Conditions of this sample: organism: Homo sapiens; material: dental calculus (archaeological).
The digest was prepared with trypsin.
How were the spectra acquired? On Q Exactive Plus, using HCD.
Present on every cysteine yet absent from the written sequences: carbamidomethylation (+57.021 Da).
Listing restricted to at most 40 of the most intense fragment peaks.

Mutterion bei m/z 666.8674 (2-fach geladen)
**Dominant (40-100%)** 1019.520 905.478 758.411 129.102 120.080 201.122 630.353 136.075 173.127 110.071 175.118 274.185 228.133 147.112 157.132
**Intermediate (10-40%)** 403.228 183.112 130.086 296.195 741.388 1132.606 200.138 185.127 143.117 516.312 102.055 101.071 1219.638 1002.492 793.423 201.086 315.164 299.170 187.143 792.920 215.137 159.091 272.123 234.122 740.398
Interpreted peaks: imm. Q 101.07 | imm. E 102.06 | imm. F 120.08 | a2 173.13 | y1 175.12 | b2-H2O 183.11 | int LN-CO 200.14 | b2 201.12 | int LN 228.13 | y2 274.19 | b3-H2O 296.20 | int SLN 315.16 | y3 403.23 | y4 516.31 | y5 630.35 | y6-H2O 740.40 | y6-NH3 741.39 | y6 758.41 | y7 905.48 | y8-NH3 1002.49 | y8 1019.52 | y9 1132.61 | y10 1219.64
Matches:
1. LSLNFQNIEVR [99%]
Calculated monoisotopic mass: 1331.7197 Da
Precursor mass error: +0.4 ppm
Explained intensity: 66%
Residues the ladder does not order: none